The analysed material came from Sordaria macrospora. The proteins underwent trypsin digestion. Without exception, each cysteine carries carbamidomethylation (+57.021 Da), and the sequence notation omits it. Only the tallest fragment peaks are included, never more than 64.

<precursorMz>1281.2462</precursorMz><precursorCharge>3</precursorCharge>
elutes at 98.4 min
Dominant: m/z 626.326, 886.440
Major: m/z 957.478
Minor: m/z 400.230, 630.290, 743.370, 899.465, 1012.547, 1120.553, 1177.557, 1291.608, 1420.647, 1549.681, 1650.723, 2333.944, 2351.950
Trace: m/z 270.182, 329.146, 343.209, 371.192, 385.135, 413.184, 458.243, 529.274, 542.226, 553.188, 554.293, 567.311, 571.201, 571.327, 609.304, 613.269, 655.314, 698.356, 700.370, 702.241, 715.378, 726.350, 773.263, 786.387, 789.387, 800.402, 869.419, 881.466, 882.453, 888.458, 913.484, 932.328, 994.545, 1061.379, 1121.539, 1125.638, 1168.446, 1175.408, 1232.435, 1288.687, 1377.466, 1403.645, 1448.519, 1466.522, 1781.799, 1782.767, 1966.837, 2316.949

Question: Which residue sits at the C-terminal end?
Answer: Arginine [R].

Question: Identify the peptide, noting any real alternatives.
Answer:
* AQELGMIGVILYSDPGDDGEMTEENGYAPYPEGPAR [near certain]

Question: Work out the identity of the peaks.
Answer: 343.209 is y3, 400.230 is y4, 529.274 is y5, 626.326 is y6, 789.387 is y7, 886.440 is y8, 957.478 is y9, 1120.553 is y10, 1177.557 is y11, 1291.608 is y12, 1420.647 is y13, 1549.681 is y14, 1650.723 is y15, 1781.799 is y16, 2351.950 is y22, 329.146 is b3, 630.290 is b6, 743.370 is b7, 800.402 is b8, 899.465 is b9, 1012.547 is b10, 1125.638 is b11, 1288.687 is b12, 609.304 is y6-NH3, 869.419 is y8-NH3, 2333.944 is y22-H2O, 613.269 is b6-NH3, 726.350 is b7-NH3, 881.466 is b9-H2O, 994.545 is b10-H2O, 715.378 is a7, 270.182 is internal IGV, 371.192 is internal QEL, 385.135 is internal DPGD, 571.201 is internal PGDDGE

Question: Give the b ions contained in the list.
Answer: b3, b6, b7, b8, b9, b10, b11 and b12.